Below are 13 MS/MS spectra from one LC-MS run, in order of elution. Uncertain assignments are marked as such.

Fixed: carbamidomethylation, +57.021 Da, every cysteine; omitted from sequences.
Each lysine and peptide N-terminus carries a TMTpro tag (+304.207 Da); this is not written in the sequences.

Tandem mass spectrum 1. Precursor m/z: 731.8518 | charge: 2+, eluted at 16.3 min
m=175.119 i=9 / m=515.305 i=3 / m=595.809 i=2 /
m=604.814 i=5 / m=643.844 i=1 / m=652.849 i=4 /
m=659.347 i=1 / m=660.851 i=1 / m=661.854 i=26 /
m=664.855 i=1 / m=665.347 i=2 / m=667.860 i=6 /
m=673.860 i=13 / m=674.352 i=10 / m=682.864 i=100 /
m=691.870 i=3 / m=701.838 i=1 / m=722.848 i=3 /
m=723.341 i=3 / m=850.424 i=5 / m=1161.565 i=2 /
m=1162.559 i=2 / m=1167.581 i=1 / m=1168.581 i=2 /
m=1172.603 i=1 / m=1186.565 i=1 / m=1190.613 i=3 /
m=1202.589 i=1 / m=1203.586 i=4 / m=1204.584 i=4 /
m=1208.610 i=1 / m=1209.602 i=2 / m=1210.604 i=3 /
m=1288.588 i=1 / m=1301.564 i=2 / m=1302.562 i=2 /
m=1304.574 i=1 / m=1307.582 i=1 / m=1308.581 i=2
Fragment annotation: 175.119 y1 +R, 515.305 y4 +PSR, 1288.588 b10, 850.424 b7-H3PO4, 1190.613 b10-H3PO4, 595.809 b10-H3PO4²⁺, 682.864 precursor-H3PO4²⁺, 722.848 precursor-H2O²⁺, 723.341 precursor-NH3²⁺
Hits: {"GGSTSSS[Phospho]PSRR": "weak", "GGSTSS[Phospho]SPSRR": "very weak", "GGSTS[Phospho]SSPSRR": "very weak"}

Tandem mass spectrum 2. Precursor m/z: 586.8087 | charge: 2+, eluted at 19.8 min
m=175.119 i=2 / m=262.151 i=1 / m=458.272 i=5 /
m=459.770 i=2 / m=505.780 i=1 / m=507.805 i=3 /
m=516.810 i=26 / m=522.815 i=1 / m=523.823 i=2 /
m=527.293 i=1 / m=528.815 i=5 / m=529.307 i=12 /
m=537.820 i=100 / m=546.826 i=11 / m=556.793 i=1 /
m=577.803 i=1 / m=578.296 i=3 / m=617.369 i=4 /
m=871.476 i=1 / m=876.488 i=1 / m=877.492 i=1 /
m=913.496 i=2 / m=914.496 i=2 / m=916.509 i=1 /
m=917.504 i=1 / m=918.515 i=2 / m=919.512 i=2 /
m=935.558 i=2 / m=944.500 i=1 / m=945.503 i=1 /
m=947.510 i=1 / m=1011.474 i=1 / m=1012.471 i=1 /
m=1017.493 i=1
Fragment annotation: 175.119 y1 +R, 262.151 y2 +S, 458.272 y4 +PV, 527.293 y5-H3PO4, 617.369 b3-H3PO4, 537.820 precursor-H3PO4²⁺, 577.803 precursor-H2O²⁺, 578.296 precursor-NH3²⁺
Hits: {"SRS[Phospho]PVSR": "strong", "S[Phospho]RSPVSR": "very weak"}
Modifications: phosphorylation on S3
Molecular formula: C39[13C]7H83N14[15N]2O17P
Precursor error: -0.6 ppm
Backbone bonds with an ion: 3 of 6
From protein: RNA-binding protein 20 (RBM20, Q5T481)
Location: 635-641

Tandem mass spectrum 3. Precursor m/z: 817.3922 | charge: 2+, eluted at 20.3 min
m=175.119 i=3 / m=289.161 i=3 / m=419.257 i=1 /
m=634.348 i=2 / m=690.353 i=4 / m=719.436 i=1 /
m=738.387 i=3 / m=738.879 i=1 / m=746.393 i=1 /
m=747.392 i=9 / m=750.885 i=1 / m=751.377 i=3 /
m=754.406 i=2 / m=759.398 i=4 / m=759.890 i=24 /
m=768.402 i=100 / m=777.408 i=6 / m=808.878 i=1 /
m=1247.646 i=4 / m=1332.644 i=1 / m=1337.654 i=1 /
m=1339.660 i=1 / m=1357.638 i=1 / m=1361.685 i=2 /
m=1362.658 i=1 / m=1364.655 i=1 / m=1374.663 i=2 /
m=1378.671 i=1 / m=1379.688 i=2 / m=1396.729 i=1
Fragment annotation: 175.119 y1 +R, 289.161 y2 +N, 419.257 b1 +N, 634.348 b3 +SQ, 1247.646 b8-H3PO4, 1361.685 b9-H3PO4, 768.402 precursor-H3PO4²⁺, 808.878 precursor-NH3²⁺
Hits: {"NSQPNRYT[Phospho]NR": "strong"}
Modifications: phosphorylation on T8
Molecular formula: C58[13C]7H106N21[15N]2O24P
Precursor error: +0.3 ppm
Backbone bonds with an ion: 4 of 9
From protein: Cyclin-dependent kinase 9 (CDK9, P50750)
Location: 179-188

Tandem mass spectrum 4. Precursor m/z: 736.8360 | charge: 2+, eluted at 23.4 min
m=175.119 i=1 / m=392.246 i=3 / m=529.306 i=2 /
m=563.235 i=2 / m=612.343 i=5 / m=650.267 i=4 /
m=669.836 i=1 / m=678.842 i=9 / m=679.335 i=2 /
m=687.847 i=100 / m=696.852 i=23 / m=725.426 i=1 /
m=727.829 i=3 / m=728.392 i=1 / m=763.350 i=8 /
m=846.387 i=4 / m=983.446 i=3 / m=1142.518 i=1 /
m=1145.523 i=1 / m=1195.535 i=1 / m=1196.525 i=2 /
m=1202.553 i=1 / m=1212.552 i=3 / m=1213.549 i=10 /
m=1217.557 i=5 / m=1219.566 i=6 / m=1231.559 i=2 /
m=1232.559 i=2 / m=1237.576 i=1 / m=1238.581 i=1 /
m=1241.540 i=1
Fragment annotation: 175.119 y1 +R, 563.235 y6, 650.267 y7 +S, 763.350 y8 +L, 392.246 b1 +S, 529.306 b2 +H, 1241.540 b9, 846.387 y9-H3PO4, 983.446 y10-H3PO4, 612.343 b3-H3PO4, 725.426 b4-H3PO4, 687.847 precursor-H3PO4²⁺, 727.829 precursor-H2O²⁺
Hits: {"SHT[Phospho]LSGGCGGR": "very strong"}
Modifications: phosphorylation on T3
Molecular formula: C49[13C]7H95N18[15N]2O22PS
Precursor error: +0.7 ppm
Backbone bonds with an ion: 7 of 10
From protein: Insulin receptor substrate 2 (IRS2, Q9Y4H2)
Location: 402-412

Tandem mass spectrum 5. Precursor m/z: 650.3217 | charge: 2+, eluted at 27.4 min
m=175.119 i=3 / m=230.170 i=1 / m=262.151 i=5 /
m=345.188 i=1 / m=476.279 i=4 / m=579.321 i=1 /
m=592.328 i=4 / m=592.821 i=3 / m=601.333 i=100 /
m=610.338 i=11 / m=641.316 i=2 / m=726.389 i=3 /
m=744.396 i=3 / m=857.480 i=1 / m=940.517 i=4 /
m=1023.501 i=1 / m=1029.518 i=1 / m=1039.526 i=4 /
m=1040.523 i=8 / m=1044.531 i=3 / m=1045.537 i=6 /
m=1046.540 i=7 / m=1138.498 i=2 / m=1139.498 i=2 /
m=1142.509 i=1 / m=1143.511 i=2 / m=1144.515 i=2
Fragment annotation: 175.119 y1 +R, 262.151 y2 +S, 476.279 b2 +GN, 744.396 b5 +PGN, 857.480 b6 +I, 345.188 y3-H3PO4, 726.389 b5-H2O, 940.517 b7-H3PO4, 601.333 precursor-H3PO4²⁺, 641.316 precursor-H2O²⁺
Hits: {"GNPGNIT[Phospho]SR": "strong"}
Modifications: phosphorylation on T7
Molecular formula: C44[13C]7H88N15[15N]2O20P
Precursor error: -1.2 ppm
Backbone bonds with an ion: 5 of 8
From protein: 3-ketoacyl-CoA thiolase, peroxisomal (ACAA1, P09110)
Location: 159-167

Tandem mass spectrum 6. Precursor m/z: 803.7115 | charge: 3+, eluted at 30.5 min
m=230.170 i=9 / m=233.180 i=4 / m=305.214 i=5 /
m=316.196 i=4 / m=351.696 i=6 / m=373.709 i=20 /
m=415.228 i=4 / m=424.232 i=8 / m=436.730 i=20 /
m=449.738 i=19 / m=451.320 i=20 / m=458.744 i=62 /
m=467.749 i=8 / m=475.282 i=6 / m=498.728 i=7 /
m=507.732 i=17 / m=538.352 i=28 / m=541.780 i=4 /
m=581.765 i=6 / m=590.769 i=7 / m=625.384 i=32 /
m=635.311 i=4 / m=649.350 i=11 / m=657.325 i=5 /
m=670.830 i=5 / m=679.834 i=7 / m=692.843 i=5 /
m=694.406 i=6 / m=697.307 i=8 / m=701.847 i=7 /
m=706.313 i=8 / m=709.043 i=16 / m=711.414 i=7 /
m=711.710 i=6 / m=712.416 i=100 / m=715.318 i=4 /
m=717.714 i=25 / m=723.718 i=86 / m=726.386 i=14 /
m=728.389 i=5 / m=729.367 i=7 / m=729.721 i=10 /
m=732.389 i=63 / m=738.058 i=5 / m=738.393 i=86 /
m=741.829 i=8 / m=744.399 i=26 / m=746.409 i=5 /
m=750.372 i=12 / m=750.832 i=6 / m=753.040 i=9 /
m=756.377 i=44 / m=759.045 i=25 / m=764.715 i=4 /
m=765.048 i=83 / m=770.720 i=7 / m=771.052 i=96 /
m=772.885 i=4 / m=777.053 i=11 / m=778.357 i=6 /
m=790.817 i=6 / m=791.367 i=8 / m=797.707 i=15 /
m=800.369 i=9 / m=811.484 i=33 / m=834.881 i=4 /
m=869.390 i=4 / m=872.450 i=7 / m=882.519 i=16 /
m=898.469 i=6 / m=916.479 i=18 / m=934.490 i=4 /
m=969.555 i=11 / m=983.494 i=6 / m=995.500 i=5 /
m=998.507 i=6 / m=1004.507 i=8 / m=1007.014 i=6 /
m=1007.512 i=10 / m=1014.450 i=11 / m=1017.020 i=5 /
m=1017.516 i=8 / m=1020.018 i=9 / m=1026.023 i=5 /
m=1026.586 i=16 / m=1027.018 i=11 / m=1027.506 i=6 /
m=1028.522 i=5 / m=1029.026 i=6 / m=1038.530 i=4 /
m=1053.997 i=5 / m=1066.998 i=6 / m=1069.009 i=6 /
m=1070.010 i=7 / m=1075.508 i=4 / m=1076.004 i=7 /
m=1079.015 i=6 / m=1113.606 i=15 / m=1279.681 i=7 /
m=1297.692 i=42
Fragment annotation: 451.320 y1 +K, 538.352 y2 +S, 625.384 y3 +S, 712.416 y4 +S, 811.484 y5 +V, 882.519 y6 +A, 969.555 y7 +S, 1113.606 y9 +SG, 1297.692 y11 +PS, 649.350 y11²⁺, 729.367 b3 +TS[Phospho]R, 694.406 y4-H2O, 1279.681 y11-H2O, 475.282 b2-H3PO4, 316.196 b3-H3PO4²⁺, 746.409 b4-H3PO4, 373.709 b4-H3PO4²⁺, 424.232 b5-H3PO4²⁺, 1014.450 b6-H3PO4, 507.732 b6-H3PO4²⁺, 715.318 b11-H3PO4²⁺, 750.832 b12-H3PO4²⁺, 790.817 b12-H2O²⁺, 800.369 b13-H3PO4²⁺, 771.052 precursor-H3PO4³⁺, 797.707 precursor-H2O³⁺, 305.214 tag ion
Hits: {"TS[Phospho]RDTS[Phospho]PSSGSAVSSSK": "weak", "T[Phospho]SRDTS[Phospho]PSSGSAVSSSK": "weak"}
From protein: Periphilin-1 (PPHLN1, Q8NEY8)
Location: 200-216

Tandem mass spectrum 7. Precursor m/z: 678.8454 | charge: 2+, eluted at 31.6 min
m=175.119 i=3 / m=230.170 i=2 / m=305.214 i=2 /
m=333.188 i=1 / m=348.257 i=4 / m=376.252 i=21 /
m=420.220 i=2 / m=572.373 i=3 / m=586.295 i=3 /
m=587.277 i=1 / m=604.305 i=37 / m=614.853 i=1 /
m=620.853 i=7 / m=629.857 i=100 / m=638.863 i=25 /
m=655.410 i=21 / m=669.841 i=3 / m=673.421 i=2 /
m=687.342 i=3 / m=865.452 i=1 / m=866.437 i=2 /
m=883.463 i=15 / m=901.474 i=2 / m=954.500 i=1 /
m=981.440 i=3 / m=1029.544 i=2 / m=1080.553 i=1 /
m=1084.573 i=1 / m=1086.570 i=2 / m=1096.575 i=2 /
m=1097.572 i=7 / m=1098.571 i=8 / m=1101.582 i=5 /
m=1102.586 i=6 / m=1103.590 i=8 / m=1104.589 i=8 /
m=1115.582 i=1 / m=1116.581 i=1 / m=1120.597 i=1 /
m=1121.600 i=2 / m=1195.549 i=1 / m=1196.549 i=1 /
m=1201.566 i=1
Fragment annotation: 175.119 y1 +R, 333.188 y3 +AS, 420.220 y4 +S, 604.305 y6 +PS, 981.440 y9 +PVT[Phospho], 376.252 b1 +A, 572.373 b3 +PV, 586.295 y6-H2O, 587.277 y6-NH3, 687.342 y7-H3PO4, 883.463 y9-H3PO4, 655.410 b4-H3PO4, 348.257 a1, 629.857 precursor-H3PO4²⁺, 669.841 precursor-H2O²⁺, 305.214 tag ion
Hits: {"APVT[Phospho]PSSASR": "very strong"}
Modifications: phosphorylation on T4
Molecular formula: C48[13C]7H95N14[15N]2O21P
Precursor error: -0.6 ppm
Backbone bonds with an ion: 6 of 9
From protein: Disco-interacting protein 2 homolog C (DIP2C, Q9Y2E4)
Location: 64-73

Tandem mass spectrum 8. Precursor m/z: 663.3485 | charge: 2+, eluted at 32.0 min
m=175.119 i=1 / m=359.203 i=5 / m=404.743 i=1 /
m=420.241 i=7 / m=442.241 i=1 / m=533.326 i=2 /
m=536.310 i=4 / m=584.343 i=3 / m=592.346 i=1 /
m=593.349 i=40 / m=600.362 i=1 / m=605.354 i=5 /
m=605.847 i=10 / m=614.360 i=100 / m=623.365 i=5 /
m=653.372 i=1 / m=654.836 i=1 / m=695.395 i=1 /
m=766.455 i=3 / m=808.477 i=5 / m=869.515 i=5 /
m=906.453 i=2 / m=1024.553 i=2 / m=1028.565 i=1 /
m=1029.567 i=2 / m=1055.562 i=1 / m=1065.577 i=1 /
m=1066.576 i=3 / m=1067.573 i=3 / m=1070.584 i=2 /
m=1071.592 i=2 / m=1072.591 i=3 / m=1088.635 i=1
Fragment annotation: 175.119 y1 +R, 359.203 y3 +PS, 906.453 y7, 420.241 b1 +D, 533.326 b2 +I, 442.241 y4-H3PO4, 695.395 y6-H3PO4, 808.477 y7-H3PO4, 404.743 y7-H3PO4²⁺, 869.515 b5-H3PO4, 614.360 precursor-H3PO4²⁺, 654.836 precursor-NH3²⁺
Hits: {"DIPRT[Phospho]PSR": "very strong"}
Modifications: phosphorylation on T5
Molecular formula: C47[13C]7H94N15[15N]2O19P
Precursor error: -0.0 ppm
Backbone bonds with an ion: 4 of 7
From protein: Serine/arginine repetitive matrix protein 2 (SRRM2, Q9UQ35)
Location: 1468-1475

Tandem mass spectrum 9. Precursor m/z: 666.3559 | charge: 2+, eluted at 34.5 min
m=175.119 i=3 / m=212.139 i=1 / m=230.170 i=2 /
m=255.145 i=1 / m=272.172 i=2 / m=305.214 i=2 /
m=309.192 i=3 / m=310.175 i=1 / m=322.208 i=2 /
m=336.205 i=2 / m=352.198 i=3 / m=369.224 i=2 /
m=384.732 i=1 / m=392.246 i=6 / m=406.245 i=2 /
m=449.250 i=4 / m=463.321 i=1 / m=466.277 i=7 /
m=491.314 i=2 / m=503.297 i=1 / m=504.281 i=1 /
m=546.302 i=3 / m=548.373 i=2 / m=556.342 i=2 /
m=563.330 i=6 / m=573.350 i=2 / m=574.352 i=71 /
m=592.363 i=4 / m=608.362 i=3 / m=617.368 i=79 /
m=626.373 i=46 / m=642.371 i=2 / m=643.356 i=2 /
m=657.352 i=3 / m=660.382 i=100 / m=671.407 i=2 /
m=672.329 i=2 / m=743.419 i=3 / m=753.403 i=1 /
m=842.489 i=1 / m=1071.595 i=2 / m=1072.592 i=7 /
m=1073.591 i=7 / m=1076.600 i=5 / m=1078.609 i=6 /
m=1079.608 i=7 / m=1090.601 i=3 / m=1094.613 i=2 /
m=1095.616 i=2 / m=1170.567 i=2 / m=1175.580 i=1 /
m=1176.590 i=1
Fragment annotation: 175.119 y1 +R, 272.172 y2 +P, 369.224 y3 +P, 466.277 y4 +P, 563.330 y5 +P, 660.382 y6 +P, 392.246 b1 +S, 491.314 b2 +V, 672.329 b3 +T[Phospho], 255.145 y2-NH3, 352.198 y3-NH3, 449.250 y4-NH3, 546.302 y5-NH3, 643.356 y6-NH3, 743.419 y7-H3PO4, 842.489 y8-H3PO4, 574.352 b3-H3PO4, 671.407 b4-H3PO4, 463.321 a2, 617.368 precursor-H3PO4²⁺, 657.352 precursor-H2O²⁺, 305.214 tag ion
Hits: {"SVT[Phospho]PPPPPR": "very strong"}
Modifications: phosphorylation on T3
Molecular formula: C51[13C]7H96N13[15N]2O18P
Precursor error: +0.1 ppm
Backbone bonds with an ion: 8 of 8
From protein: Serine/threonine-protein kinase LATS1 (LATS1, O95835)
Location: 244-252

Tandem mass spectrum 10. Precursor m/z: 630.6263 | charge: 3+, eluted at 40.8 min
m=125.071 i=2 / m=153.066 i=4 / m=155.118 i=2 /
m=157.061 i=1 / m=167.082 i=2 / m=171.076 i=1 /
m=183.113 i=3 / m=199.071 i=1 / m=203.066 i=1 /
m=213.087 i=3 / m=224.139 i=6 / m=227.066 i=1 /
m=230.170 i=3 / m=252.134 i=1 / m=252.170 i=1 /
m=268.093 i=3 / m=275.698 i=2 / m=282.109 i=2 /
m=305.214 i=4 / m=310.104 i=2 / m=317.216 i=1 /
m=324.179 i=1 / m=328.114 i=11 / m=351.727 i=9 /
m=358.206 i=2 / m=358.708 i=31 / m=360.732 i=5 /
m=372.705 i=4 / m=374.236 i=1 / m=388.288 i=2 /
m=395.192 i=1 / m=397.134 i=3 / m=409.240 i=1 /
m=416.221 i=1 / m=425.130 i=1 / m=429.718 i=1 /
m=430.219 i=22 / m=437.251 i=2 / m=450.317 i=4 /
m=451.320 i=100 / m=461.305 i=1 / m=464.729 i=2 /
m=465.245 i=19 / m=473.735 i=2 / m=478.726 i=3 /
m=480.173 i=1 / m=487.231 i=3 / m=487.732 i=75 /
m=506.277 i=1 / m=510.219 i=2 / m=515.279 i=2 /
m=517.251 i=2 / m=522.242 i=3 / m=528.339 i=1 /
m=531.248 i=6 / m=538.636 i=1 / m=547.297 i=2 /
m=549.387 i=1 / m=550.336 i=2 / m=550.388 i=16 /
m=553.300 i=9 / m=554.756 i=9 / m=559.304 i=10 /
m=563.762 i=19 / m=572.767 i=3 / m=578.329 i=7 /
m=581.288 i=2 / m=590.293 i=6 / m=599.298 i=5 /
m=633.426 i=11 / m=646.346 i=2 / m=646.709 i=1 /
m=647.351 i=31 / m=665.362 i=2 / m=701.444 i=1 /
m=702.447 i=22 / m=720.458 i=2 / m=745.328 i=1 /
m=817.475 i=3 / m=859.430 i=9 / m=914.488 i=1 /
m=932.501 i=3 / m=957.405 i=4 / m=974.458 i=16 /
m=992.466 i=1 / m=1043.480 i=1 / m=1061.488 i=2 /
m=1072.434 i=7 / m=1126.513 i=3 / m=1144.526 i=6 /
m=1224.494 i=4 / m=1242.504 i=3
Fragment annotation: 451.320 y1 +K, 550.388 y2 +V, 275.698 y2²⁺, 465.245 b1 +C, 578.329 b2 +L, 745.328 b3 +S[Phospho], 957.405 b5 +PD, 1072.434 b6 +D, 633.426 y3-H3PO4, 317.216 y3-H3PO4²⁺, 720.458 y4-H3PO4, 360.732 y4-H3PO4²⁺, 647.351 b3-H3PO4, 859.430 b5-H3PO4, 974.458 b6-H3PO4, 1061.488 b7-H3PO4, 1242.504 b8-H3PO4, 437.251 a1, 550.336 a2, 328.114 int(PDD), 305.214 tag ion
Hits: {"CLS[Phospho]PDDST[Phospho]VK": "very strong"}
Modifications: phosphorylation on S3 and phosphorylation on T8
Molecular formula: C61[13C]14H128N14[15N]4O31P2S
Precursor error: +1.6 ppm
Backbone bonds with an ion: 7 of 9
From protein: Microtubule-associated protein 1A (MAP1A, P78559)
Location: 984-993

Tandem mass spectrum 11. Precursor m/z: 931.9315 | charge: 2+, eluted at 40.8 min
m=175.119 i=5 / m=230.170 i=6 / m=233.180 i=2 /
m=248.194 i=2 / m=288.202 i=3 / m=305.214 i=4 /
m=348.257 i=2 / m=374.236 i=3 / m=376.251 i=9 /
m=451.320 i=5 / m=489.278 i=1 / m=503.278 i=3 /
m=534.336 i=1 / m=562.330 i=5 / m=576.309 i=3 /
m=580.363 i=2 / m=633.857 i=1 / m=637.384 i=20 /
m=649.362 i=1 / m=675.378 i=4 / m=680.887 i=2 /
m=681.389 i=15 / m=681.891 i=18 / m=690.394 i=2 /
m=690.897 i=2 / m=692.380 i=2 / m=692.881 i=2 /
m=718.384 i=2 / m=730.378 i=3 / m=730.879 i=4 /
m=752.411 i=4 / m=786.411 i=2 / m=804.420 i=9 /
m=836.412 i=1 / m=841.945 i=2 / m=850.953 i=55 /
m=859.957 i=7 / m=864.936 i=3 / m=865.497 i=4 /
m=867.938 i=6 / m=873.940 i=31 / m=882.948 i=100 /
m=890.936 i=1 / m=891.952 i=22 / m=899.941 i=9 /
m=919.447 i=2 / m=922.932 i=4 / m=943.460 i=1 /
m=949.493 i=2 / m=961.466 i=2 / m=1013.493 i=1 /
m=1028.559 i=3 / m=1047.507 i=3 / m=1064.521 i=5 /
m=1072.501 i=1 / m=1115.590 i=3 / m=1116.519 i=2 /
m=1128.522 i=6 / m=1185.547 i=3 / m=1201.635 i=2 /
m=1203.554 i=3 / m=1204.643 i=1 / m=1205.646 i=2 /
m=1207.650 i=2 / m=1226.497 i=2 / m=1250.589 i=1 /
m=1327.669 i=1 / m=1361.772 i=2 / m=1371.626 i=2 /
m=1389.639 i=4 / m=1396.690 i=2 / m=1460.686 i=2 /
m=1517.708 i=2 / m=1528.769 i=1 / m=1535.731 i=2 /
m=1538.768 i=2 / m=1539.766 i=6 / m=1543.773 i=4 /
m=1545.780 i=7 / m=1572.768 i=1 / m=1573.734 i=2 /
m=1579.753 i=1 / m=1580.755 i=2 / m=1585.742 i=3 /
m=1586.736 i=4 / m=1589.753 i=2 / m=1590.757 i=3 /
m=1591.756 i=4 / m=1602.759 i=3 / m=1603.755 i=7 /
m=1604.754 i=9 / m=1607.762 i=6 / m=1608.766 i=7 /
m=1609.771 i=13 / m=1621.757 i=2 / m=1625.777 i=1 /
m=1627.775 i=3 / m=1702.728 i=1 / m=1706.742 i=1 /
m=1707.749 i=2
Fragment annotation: 175.119 y1 +R, 489.278 y4 +TNV, 576.309 y5 +S, 675.378 y6 +V, 804.420 y7 +E, 919.447 y8 +D, 1047.507 y9 +Q, 376.251 b1 +A, 562.330 b2 +W, 649.362 b3 +S, 786.411 y7-H2O, 1116.519 y10-H3PO4, 1203.554 y11-H3PO4, 1389.639 y12-H3PO4, 718.384 b4-H3PO4, 961.466 b6-H3PO4, 1590.757 b12-H3PO4, 348.257 a1, 534.336 a2, 882.948 precursor-H3PO4²⁺, 922.932 precursor-H2O²⁺, 305.214 tag ion, 1591.756 b12-H3PO4 iso1
Hits: {"AWSS[Phospho]QDEVSTNVR": "very strong"}
Modifications: phosphorylation on S4
Molecular formula: C69[13C]7H121N20[15N]2O30P
Precursor error: -2.6 ppm
Backbone bonds with an ion: 10 of 12
From protein: Pleckstrin homology domain-containing family G member 3 (PLEKHG3, A1L390)
Location: 430-442

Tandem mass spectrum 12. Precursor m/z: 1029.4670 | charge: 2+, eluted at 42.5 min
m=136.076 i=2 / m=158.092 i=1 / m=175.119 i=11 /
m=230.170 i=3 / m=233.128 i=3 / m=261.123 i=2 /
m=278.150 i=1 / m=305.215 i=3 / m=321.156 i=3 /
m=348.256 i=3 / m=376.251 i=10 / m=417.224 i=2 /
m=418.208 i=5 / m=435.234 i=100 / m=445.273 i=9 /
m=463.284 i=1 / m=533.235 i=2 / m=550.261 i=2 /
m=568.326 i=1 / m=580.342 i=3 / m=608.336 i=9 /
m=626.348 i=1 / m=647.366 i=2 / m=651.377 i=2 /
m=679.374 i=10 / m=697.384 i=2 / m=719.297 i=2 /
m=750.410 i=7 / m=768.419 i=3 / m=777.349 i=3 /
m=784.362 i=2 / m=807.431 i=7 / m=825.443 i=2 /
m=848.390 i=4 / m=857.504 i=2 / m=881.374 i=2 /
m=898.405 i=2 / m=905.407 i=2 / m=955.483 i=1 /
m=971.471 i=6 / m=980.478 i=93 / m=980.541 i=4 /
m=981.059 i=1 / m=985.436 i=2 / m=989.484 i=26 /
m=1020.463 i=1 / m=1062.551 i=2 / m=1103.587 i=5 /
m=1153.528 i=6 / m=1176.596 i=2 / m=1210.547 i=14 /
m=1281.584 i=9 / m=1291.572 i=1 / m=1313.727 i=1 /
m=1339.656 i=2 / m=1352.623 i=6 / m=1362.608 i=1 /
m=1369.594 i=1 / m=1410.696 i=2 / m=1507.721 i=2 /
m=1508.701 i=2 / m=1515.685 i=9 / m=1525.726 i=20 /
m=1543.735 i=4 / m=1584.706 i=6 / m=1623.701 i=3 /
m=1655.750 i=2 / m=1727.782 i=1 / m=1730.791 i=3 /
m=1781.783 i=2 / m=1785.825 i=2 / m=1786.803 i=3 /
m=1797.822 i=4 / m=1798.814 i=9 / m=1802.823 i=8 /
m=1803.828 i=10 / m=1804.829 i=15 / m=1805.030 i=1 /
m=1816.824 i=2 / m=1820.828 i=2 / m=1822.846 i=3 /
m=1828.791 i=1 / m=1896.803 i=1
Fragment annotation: 175.119 y1 +R, 435.234 y3 +PY, 550.261 y4 +D, 784.362 y6 +YA, 898.405 y7 +N, 985.436 y8 +S, 1153.528 y10 +PA, 1210.547 y11 +G, 1281.584 y12 +A, 1352.623 y13 +A, 1515.685 y14 +Y, 376.251 b1 +A, 777.349 b4 +S[Phospho]YA, 848.390 b5 +A, 905.407 b6 +G, 1623.701 b13, 158.092 y1-NH3, 321.156 y2-NH3, 417.224 y3-H2O, 418.208 y3-NH3, 533.235 y4-NH3, 881.374 y7-NH3, 1584.706 y15-H3PO4, 445.273 b2-H3PO4, 608.336 b3-H3PO4, 679.374 b4-H3PO4, 750.410 b5-H3PO4, 807.431 b6-H3PO4, 1062.551 b9-H3PO4, 1176.596 b10-H3PO4, 1339.656 b11-H3PO4, 1410.696 b12-H3PO4, 1525.726 b13-H3PO4, 1785.825 b15-H3PO4, 348.256 a1, 980.478 precursor-H3PO4²⁺, 1020.463 precursor-H2O²⁺, 233.128 int(PY-CO), 261.123 int(PY), 136.076 imm(Y), 305.215 tag ion
Hits: {"AS[Phospho]YAAGPASNYADPYR": "very strong"}
Modifications: phosphorylation on S2
Molecular formula: C82[13C]7H130N21[15N]2O31P
Precursor error: -1.1 ppm
Backbone bonds with an ion: 12 of 15
From protein: Catenin delta-2 (CTNND2, Q9UQB3)
Location: 489-504

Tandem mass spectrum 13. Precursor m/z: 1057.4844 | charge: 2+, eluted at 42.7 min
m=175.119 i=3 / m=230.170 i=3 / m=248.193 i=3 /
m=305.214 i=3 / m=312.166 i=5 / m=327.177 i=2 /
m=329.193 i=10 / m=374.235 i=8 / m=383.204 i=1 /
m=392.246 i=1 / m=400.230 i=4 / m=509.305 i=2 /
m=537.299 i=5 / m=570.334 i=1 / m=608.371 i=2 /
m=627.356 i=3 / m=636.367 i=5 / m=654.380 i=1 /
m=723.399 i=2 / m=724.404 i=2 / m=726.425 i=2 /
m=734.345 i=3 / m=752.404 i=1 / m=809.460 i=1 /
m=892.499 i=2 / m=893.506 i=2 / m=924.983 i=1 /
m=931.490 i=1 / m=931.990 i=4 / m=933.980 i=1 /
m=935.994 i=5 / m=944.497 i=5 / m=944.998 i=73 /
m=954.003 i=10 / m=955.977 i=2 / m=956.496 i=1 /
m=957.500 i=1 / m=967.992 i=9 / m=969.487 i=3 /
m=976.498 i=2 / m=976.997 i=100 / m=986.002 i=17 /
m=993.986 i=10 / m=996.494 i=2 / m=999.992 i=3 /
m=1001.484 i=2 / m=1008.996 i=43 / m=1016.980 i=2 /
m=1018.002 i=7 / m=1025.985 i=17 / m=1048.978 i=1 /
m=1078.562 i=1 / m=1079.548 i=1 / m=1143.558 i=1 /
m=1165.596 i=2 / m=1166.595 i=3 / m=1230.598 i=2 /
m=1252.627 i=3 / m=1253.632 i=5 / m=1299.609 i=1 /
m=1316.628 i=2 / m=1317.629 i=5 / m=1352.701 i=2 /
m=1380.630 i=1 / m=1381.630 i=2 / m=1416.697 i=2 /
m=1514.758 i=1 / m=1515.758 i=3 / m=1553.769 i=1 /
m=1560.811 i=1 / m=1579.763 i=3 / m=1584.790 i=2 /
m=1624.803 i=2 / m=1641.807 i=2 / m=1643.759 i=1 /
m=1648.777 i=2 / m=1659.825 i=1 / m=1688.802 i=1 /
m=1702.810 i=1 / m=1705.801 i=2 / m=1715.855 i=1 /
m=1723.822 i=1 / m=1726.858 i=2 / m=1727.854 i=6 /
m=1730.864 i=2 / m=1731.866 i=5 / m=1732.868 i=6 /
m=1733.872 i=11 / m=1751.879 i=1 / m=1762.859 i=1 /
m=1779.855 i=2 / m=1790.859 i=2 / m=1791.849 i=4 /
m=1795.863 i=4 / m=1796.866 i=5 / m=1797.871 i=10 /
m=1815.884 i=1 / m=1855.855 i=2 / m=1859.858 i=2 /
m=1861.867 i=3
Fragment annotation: 175.119 y1 +R, 329.193 y3 +PG, 400.230 y4 +A, 570.334 y6 +GL, 627.356 y7 +G, 726.425 y8 +V, 1380.630 y14, 734.345 b3 +S[Phospho]YV, 312.166 y3-NH3, 383.204 y4-NH3, 809.460 y9-CH4SO, 956.496 y10-CH4SO, 1316.628 y14-CH4SO, 537.299 b2-H3PO4, 636.367 b3-H3PO4, 723.399 b4-H3PO4, 996.494 b7-H3PO4, 1048.978 precursor-NH3²⁺, 305.214 tag ion
Hits: {"S[Phospho]YVSSGEM[Oxidation]M[Oxidation]VGGLAPGR": "strong"}
Modifications: phosphorylation on S1, oxidation on M8 and oxidation on M9
Molecular formula: C79[13C]7H142N21[15N]2O32PS2
Precursor error: -0.2 ppm
Backbone bonds with an ion: 7 of 16
From protein: Glial fibrillary acidic protein (GFAP, P14136)
Location: 13-29

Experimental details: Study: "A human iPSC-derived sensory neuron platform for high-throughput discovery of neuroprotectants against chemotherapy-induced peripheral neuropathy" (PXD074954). The sample under study is from Homo sapiens. Experimental condition: run type: fraction series; extract: Fe-NTA phosphopeptide enrichment; fraction: 21. Enzyme: trypsin. Mass spectrometer Orbitrap Ascend, fragmentation HCD.